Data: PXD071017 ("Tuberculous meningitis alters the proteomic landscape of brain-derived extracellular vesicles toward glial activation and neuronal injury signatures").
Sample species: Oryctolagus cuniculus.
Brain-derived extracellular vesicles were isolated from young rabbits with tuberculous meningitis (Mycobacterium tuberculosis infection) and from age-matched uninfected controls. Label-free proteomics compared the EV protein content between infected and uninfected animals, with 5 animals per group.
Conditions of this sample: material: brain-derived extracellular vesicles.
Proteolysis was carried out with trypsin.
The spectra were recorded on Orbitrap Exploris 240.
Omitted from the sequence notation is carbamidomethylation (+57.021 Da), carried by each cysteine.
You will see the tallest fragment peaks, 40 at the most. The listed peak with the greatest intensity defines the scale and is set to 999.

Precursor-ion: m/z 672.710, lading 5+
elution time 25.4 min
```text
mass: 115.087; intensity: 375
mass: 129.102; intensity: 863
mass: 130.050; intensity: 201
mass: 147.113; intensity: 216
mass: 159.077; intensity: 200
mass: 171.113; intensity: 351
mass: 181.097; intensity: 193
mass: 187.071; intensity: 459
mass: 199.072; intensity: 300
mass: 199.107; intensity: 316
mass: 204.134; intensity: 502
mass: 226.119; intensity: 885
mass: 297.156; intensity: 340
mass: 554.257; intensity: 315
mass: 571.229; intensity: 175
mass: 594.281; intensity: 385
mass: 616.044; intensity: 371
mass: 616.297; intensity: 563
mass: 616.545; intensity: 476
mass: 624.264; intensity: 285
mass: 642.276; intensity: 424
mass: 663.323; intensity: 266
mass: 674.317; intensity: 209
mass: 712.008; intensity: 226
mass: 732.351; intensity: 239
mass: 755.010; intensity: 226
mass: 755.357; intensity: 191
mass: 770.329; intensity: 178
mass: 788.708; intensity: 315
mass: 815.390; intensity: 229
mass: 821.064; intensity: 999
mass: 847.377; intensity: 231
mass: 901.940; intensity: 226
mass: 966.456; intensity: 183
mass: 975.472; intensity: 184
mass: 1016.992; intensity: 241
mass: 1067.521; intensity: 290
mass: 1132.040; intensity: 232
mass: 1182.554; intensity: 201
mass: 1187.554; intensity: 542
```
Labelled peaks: 129.102 = y1-H2O | 147.113 = y1 | 159.077 = int GE-CO | 171.113 = int PT-CO | 181.097 = int PT-H2O | 187.071 = int GE | 199.072 = b2-H2O | 199.107 = int PT | 204.134 = y2 | 226.119 = int PQ | 297.156 = int PQA | 554.257 = int PQAAGE | 571.229 = b5 | 594.281 = y11++ | 624.264 = b6-H2O | 642.276 = b6 | 712.008 = y19+++ | 732.351 = y7 | 770.329 = b8 | 788.708 = y21+++ | 821.064 = y22+++ | 847.377 = y8 | 901.940 = y16++ | 966.456 = y17++ | 975.472 = y9 | 1016.992 = y18++ | 1067.521 = y19++ | 1132.040 = y20++ | 1182.554 = y21++ | 1187.554 = y11
Rank 1: ESEPQAAGEPTETTETKEEKPDKDAQEAEGK (99%)
Modifications: none
Calculated mass: 3358.5172 Da
Protein's organism: Oryctolagus cuniculus
Precursor neutral mass: 3358.514 Da